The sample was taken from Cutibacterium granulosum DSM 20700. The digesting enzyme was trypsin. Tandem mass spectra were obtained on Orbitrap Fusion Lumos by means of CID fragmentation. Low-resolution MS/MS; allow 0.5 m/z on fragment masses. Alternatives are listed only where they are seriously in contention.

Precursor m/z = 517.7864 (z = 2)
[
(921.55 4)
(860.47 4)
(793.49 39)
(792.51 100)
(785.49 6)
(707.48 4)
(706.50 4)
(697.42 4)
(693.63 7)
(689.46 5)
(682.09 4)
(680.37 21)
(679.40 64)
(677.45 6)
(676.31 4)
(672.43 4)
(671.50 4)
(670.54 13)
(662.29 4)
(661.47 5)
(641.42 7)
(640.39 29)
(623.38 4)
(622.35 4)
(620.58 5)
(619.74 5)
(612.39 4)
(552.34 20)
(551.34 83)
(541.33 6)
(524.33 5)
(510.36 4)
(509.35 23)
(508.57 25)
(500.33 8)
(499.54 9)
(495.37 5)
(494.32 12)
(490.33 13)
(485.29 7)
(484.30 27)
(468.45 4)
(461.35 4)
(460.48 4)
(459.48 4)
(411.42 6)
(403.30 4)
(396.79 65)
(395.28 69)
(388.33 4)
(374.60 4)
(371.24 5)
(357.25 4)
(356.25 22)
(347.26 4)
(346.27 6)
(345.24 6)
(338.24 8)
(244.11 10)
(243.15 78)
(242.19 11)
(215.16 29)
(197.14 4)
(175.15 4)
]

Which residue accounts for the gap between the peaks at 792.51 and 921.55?
The two peaks differ by 129.04; this matches glutamate (E), residue mass 129.04.

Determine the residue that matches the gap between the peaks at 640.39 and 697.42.
Here the gap is 57.03, a match for glycine (G) with its residue mass of 57.02.

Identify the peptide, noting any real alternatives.
LEIQGVGYR [0.99]

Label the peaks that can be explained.
175.15 is y1, 215.16 is a2, 243.15 is b2, 356.25 is b3, 357.25 is b3 isotope, 395.28 is y3, 396.79 is y7++, 484.30 is b4, 485.29 is b4 isotope, 494.32 is y4, 524.33 is b5-NH3, 541.33 is b5, 551.34 is y5, 552.34 is y5 isotope, 612.39 is a6, 622.35 is b6-H2O, 623.38 is b6-NH3, 640.39 is b6, 641.42 is b6 isotope, 679.40 is y6, 697.42 is b7, 792.51 is y7, 793.49 is y7 isotope, 860.47 is b8, 921.55 is y8

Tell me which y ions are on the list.
y1, y3, y4, y5, y6, y7 and y8.

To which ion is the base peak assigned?
Identity of m/z 792.51: y7 - the last 7 residues (IQGVGYR), charge 1+.

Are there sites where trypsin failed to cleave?
Missed sites: 0.

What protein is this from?
Large ribosomal subunit protein uL6 (rplF, U1G9S0), residues 88 to 96.